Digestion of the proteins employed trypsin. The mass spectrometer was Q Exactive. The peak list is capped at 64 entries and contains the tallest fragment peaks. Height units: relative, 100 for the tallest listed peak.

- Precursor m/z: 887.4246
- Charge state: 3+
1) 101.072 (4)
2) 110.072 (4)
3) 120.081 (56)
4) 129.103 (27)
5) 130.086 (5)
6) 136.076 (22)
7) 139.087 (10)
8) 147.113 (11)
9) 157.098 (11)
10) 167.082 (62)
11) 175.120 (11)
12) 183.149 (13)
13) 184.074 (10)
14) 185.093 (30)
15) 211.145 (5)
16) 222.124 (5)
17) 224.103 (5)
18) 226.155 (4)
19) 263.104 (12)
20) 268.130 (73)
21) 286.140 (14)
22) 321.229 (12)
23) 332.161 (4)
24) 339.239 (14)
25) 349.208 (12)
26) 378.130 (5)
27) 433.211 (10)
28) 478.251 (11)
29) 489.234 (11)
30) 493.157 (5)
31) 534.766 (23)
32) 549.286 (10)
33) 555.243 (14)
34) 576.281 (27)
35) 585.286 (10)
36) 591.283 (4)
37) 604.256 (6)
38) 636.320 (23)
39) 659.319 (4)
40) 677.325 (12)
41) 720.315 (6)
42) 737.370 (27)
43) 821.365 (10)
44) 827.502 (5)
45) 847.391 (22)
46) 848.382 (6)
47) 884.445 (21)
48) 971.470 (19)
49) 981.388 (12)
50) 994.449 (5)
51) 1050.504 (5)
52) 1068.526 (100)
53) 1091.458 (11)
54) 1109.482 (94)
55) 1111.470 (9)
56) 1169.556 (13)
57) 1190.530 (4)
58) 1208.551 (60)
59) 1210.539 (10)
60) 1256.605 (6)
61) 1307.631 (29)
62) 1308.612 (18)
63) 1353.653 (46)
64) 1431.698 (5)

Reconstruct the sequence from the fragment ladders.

At charge 3+, a precursor m/z of 887.4246 gives a neutral mass of 2659.252 Da.

In the y series, reading runs from the C-terminus and begins at water plus a proton (19.018):
y1 147.113: +128.095 = K
y3 349.208: +202.095 = a mass that would fit A + M, or T + T
y4 478.251: +129.043 = E
y5 549.286: +71.035 = A
y6 636.320: +87.034 = S
y7 737.370: +101.050 = T
y8 884.445: +147.075 = F
y9 971.470: +87.025 = S
y10 1068.526: +97.056 = P
y11 1169.556: +101.030 = T
y12 1256.605: +87.049 = S
y13 1353.653: +97.048 = P
The whole peptide (MH+) lies 1306.61 above the last y ion, matching a gap (residues unknown)

The b series goes from the N-terminus, and its starting value is a proton (1.007):
b2 226.155: +225.148 = a mass that would fit K + P
b3 339.239: +113.084 = L/I
b ion 847.391: +508.152 = a gap (residues unknown)
b ion 994.449: +147.058 = F
b ion 1109.482: +115.033 = D
b ion 1208.551: +99.069 = V
b ion 1307.631: +99.080 = V

From these steps alone: [225.148]L[508.152]FDVVPSTPSFTSAE[202.095]K. Read L as L or I.

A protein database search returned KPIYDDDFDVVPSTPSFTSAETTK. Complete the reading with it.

Gap 225.148 -> KP (225.148)
Gap 508.152 -> YDDD (508.144)
Gap 202.095 -> TT (202.095)
The peptide's calculated mass is 2659.254 Da.

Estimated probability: 0.99
Assigned peaks: 120.08 -> immonium F | 129.10 -> y1-H2O | 130.09 -> y1-NH3 | 136.08 -> immonium Y | 147.11 -> y1 | 157.10 -> internal-PS-CO | 167.08 -> internal-PS-H2O | 183.15 -> internal-PI-CO | 185.09 -> internal-PS | 211.15 -> internal-PI | 226.16 -> b2 | 263.10 -> internal-DF | 268.13 -> internal-PST-H2O | 286.14 -> internal-PST | 321.23 -> b3-H2O | 332.16 -> internal-PSF | 339.24 -> b3 | 349.21 -> y3 | 378.13 -> internal-DDF | 433.21 -> internal-TPSF | 478.25 -> y4 | 489.23 -> internal-PIYD | 493.16 -> internal-DDDF | 534.77 -> y10++ | 549.29 -> y5 | 555.24 -> b9++ | 576.28 -> y11-H2O++ | 585.29 -> y11++ | 636.32 -> y6 | 677.33 -> y13++ | 737.37 -> y7 | 847.39 -> b7 | 884.45 -> y8 | 971.47 -> y9 | 994.45 -> b8 | 1050.50 -> y10-H2O | 1068.53 -> y10 | 1091.46 -> b9-H2O | 1109.48 -> b9 | 1169.56 -> y11 | 1190.53 -> b10-H2O | 1208.55 -> b10 | 1256.61 -> y12 | 1307.63 -> b11 | 1353.65 -> y13